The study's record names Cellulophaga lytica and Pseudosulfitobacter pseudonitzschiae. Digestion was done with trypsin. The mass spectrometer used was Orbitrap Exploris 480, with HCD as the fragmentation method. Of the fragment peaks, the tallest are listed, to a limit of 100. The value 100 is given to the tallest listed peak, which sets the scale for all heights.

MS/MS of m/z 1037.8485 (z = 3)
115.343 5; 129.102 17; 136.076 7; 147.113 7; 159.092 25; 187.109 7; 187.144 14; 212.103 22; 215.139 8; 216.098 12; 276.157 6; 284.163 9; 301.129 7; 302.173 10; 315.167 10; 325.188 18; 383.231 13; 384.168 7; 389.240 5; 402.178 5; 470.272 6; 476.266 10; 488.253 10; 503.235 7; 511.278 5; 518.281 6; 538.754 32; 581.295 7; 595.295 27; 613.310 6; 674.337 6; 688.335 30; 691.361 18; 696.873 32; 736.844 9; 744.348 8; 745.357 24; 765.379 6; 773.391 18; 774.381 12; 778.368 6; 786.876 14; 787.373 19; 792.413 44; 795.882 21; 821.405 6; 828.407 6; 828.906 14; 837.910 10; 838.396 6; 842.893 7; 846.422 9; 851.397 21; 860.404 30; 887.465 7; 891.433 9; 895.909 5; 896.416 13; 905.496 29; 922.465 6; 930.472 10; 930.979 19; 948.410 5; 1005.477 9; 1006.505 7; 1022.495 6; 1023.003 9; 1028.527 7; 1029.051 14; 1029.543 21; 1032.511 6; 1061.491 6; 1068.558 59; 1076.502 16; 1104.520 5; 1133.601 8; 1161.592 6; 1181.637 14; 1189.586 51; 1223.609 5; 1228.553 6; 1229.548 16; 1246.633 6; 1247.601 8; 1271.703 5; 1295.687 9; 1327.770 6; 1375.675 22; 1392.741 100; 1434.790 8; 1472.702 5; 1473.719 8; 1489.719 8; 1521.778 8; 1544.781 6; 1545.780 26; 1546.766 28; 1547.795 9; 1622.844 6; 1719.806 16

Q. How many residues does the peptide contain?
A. Residues: 26.

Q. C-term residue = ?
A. The residue is lysine (K).

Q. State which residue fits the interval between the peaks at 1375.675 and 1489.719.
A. Measured gap 114.044 versus residue mass 114.043: a match to asparagine (N).

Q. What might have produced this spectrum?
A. KPSYHMFNALWNTEPNIYITSQTLDK 99%

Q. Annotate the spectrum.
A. 147.113 (y1), 476.266 (y4), 691.361 (y6), 792.413 (y7), 905.496 (y8), 1068.558 (y9), 1181.637 (y10), 1295.687 (y11), 1392.741 (y12), 696.873 (y12++), 1521.778 (y13), 1622.844 (y14), 613.310 (b5), 744.348 (b6), 503.235 (b8++), 1076.502 (b9), 538.754 (b9++), 1189.586 (b10), 595.295 (b10++), 1375.675 (b11), 688.335 (b11++), 1489.719 (b12), 745.357 (b12++), 795.882 (b13++), 1719.806 (b14), 860.404 (b14++), 1022.495 (b17++), 129.102 (y1-H2O), 674.337 (y6-NH3), 736.844 (b12-NH3++), 786.876 (b13-H2O++), 787.373 (b13-NH3++), 851.397 (b14-H2O++), 1161.592 (a10), 187.144 (int. IT-CO), 212.103 (int. PN), 215.139 (int. IT), 216.098 (int. NT), 284.163 (int. ITS-H2O), 301.129 (int. YH), 302.173 (int. ITS), 325.188 (int. PNI), 384.168 (int. WNT-H2O), 402.178 (int. WNT), 488.253 (int. PNIY), 136.076 (imm. Y), 159.092 (imm. W), 1023.003 (b17++ isotope)

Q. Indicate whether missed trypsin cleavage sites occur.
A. No, none.

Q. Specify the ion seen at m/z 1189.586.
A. The ion observed at m/z 1189.586 is b10. It represents the first 10 residues (KPSYHMFNAL), charge 1+.

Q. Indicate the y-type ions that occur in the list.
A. y1, y4, y6, y7, y8, y9, y10, y11, y12, y13 and y14.